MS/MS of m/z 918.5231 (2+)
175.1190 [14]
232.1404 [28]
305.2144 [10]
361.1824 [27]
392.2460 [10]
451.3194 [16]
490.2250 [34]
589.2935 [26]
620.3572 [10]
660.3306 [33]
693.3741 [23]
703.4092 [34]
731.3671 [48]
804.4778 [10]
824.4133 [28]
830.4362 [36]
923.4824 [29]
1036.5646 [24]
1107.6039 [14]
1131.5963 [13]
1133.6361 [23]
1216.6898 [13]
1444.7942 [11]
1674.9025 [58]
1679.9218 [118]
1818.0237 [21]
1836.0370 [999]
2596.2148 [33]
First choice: (tmtpro)-SVEALITDLISSQR
Assignment confidence: probable, 90%
Modified residues: a TMTpro tag on the N-terminus
Chemical formula: C73[13C]7H139N19[15N]2O27
Matched intensity: 65%
Bonds covered: 5 of 13
Precursor neutral mass: 1835.032 Da
Residues the ladder does not order: V2-E3, A4-L5, I6-D8, L9-Q13
Ion assignments: 1836.0370 (precursor+) | 703.4092 (y6+) | 1133.6361 (b8+) | 175.1190 (y1+) | 1216.6898 (y11+) | 1444.7942 (y13+) | 804.4778 (b5+) | 305.2144 (whole tag) | 392.2460 (b1+) | 620.3572 (b3+)

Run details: The sample material stems from Python bivittatus. Recorded for this sample: material: heart ventricle tissue; mixed: pooled feeding timepoints (TMT multiplex). Proteins were subjected to digestion with trypsin. Spectra from Q Exactive HF-X. Note that fragments of known charge are reported as if singly charged.